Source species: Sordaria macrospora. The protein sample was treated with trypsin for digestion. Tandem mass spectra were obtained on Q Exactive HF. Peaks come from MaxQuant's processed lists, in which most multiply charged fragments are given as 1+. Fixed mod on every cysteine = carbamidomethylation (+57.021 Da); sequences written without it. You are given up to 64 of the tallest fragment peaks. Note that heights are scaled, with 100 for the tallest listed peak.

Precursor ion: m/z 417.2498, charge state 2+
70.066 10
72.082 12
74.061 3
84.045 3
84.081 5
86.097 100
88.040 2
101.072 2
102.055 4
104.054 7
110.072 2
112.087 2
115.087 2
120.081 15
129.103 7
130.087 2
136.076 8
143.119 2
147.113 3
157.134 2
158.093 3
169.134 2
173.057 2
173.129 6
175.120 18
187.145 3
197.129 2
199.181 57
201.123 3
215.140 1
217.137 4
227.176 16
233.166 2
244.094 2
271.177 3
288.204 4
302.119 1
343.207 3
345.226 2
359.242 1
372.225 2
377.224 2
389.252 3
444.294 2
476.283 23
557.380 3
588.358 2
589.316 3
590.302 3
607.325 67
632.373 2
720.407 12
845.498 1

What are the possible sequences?
LLMSTLR - 99%

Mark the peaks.
immonium T	74.061
immonium L/I	86.097
immonium M	104.054
immonium R-NH3	112.087
y_1-NH3	158.093
y_1	175.120
internal-TL-CO	187.145
internal-TL-H2O	197.129
a_2	199.181
internal-TL	215.140
b_2	227.176
y_2-NH3	271.177
y_2	288.204
y_3-NH3	372.225
y_3	389.252
y_4	476.283
y_5-H2O	589.316
y_5-NH3	590.302
y_5	607.325
y_6	720.407